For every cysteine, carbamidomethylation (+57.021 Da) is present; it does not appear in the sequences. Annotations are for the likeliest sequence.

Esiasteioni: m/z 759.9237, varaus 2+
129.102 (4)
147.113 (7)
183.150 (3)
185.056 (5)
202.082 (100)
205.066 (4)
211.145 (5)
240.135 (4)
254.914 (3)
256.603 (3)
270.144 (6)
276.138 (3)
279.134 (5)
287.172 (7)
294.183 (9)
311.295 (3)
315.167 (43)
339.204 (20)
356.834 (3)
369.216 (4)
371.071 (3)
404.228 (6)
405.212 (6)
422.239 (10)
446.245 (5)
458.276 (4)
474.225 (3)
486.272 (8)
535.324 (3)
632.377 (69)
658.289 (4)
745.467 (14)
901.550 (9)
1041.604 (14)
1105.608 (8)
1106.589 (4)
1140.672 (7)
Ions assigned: y1 = 147.113, y2 = 294.183, y3 = 422.239, y4 = 535.324, y5 = 632.377, y6 = 745.467, y8 = 901.550, y10 = 1105.608, b2 = 202.082, b3 = 315.167, y1-18 = 129.102, y3-18 = 404.228, y3-17 = 405.212, y10-64 = 1041.604, y11-64 = 1140.672, b2-17 = 185.056, b7-17 = 658.289, a3 = 287.172, int. LP-28 = 183.150, int. GM[+15.9949] = 205.066, int. LP = 211.145, int. PLQ = 339.204, int. PLQF = 486.272
Peptide call: SNLVGM[+15.9949]GVLPLQFK, probability 99%
Chemical formula: C69H115N17O19S
Error: +3.5 ppm
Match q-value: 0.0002
Precursor neutral mass: 1517.833 Da

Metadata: Proteins were proteolysed with trypsin. Spectra were acquired by HCD fragmentation; the instrument was Q Exactive.